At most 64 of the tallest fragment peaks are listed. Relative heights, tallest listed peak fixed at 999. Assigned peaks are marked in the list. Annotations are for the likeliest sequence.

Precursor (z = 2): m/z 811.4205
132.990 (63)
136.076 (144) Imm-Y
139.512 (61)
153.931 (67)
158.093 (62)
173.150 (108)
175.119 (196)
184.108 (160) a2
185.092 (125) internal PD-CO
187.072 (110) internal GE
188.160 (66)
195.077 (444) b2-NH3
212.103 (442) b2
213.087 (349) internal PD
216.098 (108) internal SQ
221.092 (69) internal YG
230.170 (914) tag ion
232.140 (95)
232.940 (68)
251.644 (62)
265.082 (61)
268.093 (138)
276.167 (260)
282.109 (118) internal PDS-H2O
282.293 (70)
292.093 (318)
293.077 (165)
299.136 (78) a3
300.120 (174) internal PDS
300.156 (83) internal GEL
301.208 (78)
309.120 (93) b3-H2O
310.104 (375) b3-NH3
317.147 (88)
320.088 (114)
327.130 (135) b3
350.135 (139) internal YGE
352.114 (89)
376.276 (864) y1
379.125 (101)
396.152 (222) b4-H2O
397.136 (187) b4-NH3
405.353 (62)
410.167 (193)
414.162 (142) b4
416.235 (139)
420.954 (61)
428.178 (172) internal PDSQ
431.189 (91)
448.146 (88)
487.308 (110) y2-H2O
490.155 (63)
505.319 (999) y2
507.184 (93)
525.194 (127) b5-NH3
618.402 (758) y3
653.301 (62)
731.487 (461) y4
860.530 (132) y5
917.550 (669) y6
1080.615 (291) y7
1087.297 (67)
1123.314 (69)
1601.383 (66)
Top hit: NPDSQYGELIEK(+229.16) [near certain]
Modified residues: a TMT 6/10/11-plex tag on K12 | Formula: C68[13C]4H113N16[15N]O25 | Mass error: +4.1 ppm | Matched intensity: 73% | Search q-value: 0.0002 | Protein: UMP-CMP kinase (Cmpk1, Q9DBP5) | Protein positions: 44-55 | Neutral mass: 1620.826 Da

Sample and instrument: Species of origin: Mus musculus. The sample: material: spinal cord, Triton X-100 insoluble fraction; extract: 0.5% Triton X-100 insoluble fraction. Protein cleavage by trypsin. MS/MS acquired on Orbitrap Fusion Lumos.